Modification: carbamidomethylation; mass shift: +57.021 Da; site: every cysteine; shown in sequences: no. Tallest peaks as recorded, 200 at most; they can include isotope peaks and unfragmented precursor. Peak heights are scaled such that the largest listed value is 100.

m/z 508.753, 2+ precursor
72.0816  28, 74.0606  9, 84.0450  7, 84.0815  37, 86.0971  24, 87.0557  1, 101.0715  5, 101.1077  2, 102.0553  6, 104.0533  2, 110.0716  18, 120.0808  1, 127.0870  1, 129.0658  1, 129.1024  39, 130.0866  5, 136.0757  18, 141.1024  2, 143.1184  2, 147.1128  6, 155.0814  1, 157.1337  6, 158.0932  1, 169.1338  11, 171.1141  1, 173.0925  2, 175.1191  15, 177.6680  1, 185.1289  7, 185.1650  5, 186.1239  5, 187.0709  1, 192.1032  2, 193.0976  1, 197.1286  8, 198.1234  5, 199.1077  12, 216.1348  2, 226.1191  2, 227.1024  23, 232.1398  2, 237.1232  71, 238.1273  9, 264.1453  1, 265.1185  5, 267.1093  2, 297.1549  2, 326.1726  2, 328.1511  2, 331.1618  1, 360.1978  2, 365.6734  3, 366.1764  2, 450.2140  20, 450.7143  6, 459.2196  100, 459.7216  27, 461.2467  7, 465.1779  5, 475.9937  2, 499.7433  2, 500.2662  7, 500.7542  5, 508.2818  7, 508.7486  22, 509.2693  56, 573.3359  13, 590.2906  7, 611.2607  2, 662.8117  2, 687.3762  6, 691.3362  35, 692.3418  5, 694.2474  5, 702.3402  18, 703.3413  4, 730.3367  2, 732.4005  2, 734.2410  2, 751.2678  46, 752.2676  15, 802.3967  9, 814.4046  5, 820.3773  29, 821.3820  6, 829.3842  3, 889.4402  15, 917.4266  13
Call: VPETETQGR
Probability correct: 99%
Monoisotopic mass: 1015.4934 Da | Bonds covered: 8 of 8 | Protein: Peptide chain release factor 1 (prfA, A0A9W6GRC6) | Position in protein: 186-194 | Measured neutral mass: 1015.491 Da
Assigned peaks: 175.1191 (y1), 232.1398 (y2), 360.1978 (y3), 461.2467 (y4), 590.2906 (y5), 691.3362 (y6), 820.3773 (y7), 917.4266 (y8), 459.2196 (y8^2), 197.1286 (b2), 326.1726 (b3), 158.0932 (y1-NH3), 450.2140 (y8-H2O^2), 169.1338 (a2), 499.7433 (prec-H2O^2), 328.1511 (internal-PET), 72.0816 (immonium V), 74.0606 (immonium T), 84.0450 (immonium E-H2O), 101.0715 (immonium Q), 102.0553 (immonium E), 450.7143 (y8-H2O^2 M+1), 459.7216 (y8^2 M+1), 692.3418 (y6 M+1), 821.3820 (y7 M+1)
Likely co-fragmented peptide: KSDNPSITR, 2+, precursor 509.27. Ions: 216.1348 (b2), 331.1618 (b3), 573.3359 (y5), 687.3762 (y6), 889.4402 (y8)

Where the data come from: Sample source (organism): Methylocystis hydrogenophila. The sample: strain: SC2; material: cells. Protease for the digest: trypsin. The experiment used Q Exactive as its mass spectrometer.